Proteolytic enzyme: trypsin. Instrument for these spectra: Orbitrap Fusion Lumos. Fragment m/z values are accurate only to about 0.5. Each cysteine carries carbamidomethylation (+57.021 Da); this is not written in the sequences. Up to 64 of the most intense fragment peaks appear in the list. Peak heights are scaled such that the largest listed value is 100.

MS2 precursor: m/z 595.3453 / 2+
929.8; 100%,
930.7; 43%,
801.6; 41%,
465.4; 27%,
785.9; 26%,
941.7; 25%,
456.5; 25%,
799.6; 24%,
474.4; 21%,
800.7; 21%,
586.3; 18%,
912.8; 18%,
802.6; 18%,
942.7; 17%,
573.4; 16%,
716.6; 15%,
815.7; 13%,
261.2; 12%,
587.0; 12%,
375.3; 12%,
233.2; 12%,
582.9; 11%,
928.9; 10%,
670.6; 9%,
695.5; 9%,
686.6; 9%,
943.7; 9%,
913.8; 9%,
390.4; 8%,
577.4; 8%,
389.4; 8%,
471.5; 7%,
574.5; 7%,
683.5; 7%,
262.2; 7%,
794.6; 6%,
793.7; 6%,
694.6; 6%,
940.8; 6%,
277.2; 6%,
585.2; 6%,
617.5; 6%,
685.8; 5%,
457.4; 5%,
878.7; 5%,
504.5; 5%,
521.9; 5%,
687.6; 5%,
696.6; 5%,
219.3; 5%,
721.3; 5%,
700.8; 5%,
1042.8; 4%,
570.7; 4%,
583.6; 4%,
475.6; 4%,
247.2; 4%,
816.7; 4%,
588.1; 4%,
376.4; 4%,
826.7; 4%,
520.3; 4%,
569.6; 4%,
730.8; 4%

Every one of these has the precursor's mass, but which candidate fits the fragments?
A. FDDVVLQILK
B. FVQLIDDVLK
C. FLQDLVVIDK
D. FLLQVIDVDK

Answer: C (FLQDLVVIDK). Matched b and y ion counts: 3 for A, 9 for B, 17 for C and 8 for D.

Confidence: 0.99
Peaks accounted for: y3 = 375.3, y4 = 474.4, y5 = 573.4, y6 = 686.6, y7 = 801.6, y8 = 929.8, y8++ = 465.4, y9 = 1042.8, b2 = 261.2, b3 = 389.4, b4 = 504.5, b5 = 617.5, b6 = 716.6, b7 = 815.7, b8 = 928.9, a2 = 233.2, y4-H2O or y8-H2O++ = 456.5, y3 isotope = 376.4, y4 isotope = 475.6, y5 isotope = 574.5, y6 isotope = 687.6, y7 isotope = 802.6, b7 isotope = 816.7, y8 isotope = 930.7